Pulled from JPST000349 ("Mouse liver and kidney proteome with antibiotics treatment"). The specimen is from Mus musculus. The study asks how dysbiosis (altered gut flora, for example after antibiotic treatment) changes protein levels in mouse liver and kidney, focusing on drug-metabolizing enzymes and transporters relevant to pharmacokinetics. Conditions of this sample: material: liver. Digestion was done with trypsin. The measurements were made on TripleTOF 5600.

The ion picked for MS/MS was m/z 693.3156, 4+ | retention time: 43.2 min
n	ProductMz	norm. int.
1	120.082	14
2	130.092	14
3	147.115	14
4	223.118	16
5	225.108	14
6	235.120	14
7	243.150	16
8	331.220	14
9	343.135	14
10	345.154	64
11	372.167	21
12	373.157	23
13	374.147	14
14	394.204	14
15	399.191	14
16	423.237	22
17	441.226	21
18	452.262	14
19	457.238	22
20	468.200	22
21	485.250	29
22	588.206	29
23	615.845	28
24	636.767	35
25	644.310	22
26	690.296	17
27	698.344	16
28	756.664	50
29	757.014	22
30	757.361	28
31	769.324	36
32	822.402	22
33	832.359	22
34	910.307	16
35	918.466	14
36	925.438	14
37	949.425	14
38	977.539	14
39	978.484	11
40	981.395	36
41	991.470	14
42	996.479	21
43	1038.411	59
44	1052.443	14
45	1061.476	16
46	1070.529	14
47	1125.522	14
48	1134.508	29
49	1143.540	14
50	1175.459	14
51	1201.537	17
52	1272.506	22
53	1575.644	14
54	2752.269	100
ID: QGGFLPGGGSLHSAMTPHGPDADC[+57.0215]FEK
Probability: 90%
Modified residues: carbamidomethylation on C24
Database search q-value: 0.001
Protein match: Homogentisate 1,2-dioxygenase (Hgd, O09173)
Observed mass: 2769.233 Da
Peaks accounted for:
y9: 1038.41
y22+++: 756.66
y6: 769.32
y8: 981.40
y11++: 636.77
b5-H2O: 485.25
y22++: 1134.51
b4-NH3: 373.16
b25+++: 832.36
b4-H2O: 372.17
y10: 1175.46
imm(F): 120.08
y1: 147.12
y14: 1575.64